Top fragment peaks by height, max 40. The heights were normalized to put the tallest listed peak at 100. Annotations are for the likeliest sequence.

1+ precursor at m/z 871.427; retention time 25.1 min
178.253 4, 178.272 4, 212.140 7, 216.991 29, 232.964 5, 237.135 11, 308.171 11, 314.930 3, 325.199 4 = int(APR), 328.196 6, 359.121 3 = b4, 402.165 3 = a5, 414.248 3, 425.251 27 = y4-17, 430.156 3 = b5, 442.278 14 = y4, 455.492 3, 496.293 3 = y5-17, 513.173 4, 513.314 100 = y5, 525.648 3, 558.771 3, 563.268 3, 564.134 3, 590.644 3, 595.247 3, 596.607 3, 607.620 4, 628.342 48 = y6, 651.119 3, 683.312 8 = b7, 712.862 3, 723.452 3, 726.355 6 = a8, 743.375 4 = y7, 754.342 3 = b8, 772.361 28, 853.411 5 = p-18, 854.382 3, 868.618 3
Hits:
  AGDDAPRAV 99%
Mods: none
Elemental formula: C35H58N12O14
Theoretical neutral mass: 870.4195 Da
Bond coverage: 6 of 8
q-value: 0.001
Residues the ladder does not order: A1-G2, P6-R7

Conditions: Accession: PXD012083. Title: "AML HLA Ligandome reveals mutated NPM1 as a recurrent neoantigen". The specimen is from Homo sapiens. Sample details: clinical group: acute myeloid leukemia; extract: HLA-bound peptides (immunoprecipitation). Protease digestion: not performed. Fragmented using HCD.